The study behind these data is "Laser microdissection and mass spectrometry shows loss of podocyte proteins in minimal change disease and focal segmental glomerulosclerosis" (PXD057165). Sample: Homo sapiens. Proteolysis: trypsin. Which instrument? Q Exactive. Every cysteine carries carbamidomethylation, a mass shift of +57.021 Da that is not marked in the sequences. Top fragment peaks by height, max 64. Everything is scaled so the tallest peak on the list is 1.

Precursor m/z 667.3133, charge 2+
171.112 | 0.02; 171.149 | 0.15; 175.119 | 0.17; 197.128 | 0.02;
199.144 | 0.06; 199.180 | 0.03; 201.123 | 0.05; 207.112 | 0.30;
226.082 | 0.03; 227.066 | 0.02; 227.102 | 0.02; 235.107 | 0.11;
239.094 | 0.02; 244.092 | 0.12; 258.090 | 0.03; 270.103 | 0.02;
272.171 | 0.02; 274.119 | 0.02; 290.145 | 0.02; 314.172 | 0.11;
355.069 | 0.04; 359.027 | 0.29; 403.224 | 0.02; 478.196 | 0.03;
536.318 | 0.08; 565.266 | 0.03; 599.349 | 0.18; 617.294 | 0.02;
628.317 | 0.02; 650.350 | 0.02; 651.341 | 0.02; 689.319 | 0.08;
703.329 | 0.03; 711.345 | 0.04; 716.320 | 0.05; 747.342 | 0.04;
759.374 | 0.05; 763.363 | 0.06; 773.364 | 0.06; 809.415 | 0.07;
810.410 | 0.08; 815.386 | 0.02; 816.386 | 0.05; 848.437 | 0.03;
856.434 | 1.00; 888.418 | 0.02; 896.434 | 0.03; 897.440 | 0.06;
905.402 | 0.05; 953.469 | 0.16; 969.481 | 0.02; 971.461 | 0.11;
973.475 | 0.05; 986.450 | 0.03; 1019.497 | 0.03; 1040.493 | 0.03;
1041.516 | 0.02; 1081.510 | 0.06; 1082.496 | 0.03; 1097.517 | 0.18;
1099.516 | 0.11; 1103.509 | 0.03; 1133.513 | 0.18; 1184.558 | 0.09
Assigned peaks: 175.119 y1 +R; 290.145 y2 +D; 599.349 y5 +PVL; 759.374 y6 +C; 856.434 y7 +P; 971.461 y8 +D; 1099.516 y9 +Q; 235.107 b2 +SF; 478.196 b4 +QD; 1081.510 y9-H2O; 1082.496 y9-NH3; 207.112 a2; 197.128 int. PV; 244.092 int. QD; 258.090 int. PC
Best hit: SFQDPCPVLDR
Conf.: 0.99
Formula: C57H88N16O19S; Monoisotopic mass: 1332.6132 Da; Precursor error: -0.9 ppm; Explained intensity: 46%; Backbone bonds with an ion: 7 of 10; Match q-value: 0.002; Protein: Complement C4-A (C4A, P0C0L4); Protein positions: 1116-1126; Organism: Homo sapiens; Precursor neutral mass: 1332.612 Da; Order not fixed by the main ion series: S1-F2, P7-L9